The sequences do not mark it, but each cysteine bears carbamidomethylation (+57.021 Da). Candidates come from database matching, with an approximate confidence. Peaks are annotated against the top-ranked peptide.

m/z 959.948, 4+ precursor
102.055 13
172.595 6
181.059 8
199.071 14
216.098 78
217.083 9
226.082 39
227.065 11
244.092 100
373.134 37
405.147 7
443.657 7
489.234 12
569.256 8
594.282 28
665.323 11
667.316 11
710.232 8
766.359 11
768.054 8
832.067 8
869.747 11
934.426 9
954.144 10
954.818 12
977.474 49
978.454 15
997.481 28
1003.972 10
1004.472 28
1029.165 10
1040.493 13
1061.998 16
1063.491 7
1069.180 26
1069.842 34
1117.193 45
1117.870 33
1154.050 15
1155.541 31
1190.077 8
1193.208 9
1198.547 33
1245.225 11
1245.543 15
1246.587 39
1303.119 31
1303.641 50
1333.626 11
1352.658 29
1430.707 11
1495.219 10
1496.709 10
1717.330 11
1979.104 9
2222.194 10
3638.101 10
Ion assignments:
- y6, 594.282
- y7, 665.323
- y8, 766.359
- y10, 977.474
- y10++, 489.234
- y14, 1333.626
- y14++, 667.316
- y20++, 1003.972
- y23++, 1154.050
- y25++, 1246.587
- y26++, 1303.119
- y27++, 1352.658
- y29++, 1430.707
- y29+++, 954.144
- y30++, 1495.219
- y32+++, 1069.180
- y34+++, 1117.193
- y35+++, 1155.541
- y36+++, 1198.547
- b2, 244.092
- b3, 373.134
- b2-H2O, 226.082
- b2-NH3, 227.065
- a2, 216.098
- immonium E, 102.055
Putative IDs:
  NEEDGSSEEGVVINAGKDSTSRELPSATPNTAGSSSTR 0.90
Elemental formula: C152H250N48O68; Monoisotopic mass: 3835.7580 Da; Bonds covered: 16 of 37; Protein: Protein MENT (MENT, Q9BUN1); Position in protein: 101-138; Species: Homo sapiens; Precursor neutral mass: 3835.763 Da

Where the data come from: This one is from Homo sapiens. The sample: material: ejaculated spermatozoa. Fragmentation = HCD.